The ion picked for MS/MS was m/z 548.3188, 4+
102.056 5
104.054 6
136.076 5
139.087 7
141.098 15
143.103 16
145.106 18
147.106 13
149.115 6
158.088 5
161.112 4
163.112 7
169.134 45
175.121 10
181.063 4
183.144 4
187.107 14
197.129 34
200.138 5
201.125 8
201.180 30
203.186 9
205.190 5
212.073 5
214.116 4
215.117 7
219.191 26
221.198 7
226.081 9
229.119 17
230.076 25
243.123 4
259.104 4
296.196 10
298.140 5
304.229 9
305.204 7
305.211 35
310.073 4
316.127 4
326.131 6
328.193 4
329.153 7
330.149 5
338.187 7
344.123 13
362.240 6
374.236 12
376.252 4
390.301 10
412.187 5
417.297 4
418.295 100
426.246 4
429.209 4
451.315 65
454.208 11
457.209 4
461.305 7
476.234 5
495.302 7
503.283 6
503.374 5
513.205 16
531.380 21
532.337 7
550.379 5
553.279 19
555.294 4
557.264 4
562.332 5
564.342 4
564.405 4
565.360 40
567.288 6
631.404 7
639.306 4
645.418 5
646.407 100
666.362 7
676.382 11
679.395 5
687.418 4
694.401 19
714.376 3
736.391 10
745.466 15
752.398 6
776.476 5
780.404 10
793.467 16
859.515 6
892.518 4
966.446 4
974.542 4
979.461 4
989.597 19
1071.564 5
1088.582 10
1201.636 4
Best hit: (itraq8)-ILDVNDNIPVVENK(itraq8) (confidence 99%)
PTMs: an iTRAQ 8-plex tag on the N-terminus and an iTRAQ 8-plex tag on K14
Molecular formula: C83[13C]14H164N24[15N]2O30
Monoisotopic mass: 2189.2517 Da
Source protein: Desmoglein-2 (DSG2, Q14126)
Protein positions: 262-275
Species: Homo sapiens
Observed mass: 2189.246 Da
Peak labels:
451.315 y1
565.360 y2
694.401 y3
793.467 y4
989.597 y6
495.302 y6²⁺
418.295 b1
531.380 b2
646.407 b3
745.466 b4
859.515 b5
974.542 b6
1088.582 b7
676.382 y3-H2O
1071.564 b7-NH3
390.301 a1
296.196 internal PVV
102.056 imm. E
305.211 intact tag

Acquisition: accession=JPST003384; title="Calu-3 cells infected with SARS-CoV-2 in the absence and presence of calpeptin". Sample from Homo sapiens. Sample details: strain: Calu-3; material: cells. Protease used: trypsin. The mass spectrometer was TripleTOF 5600.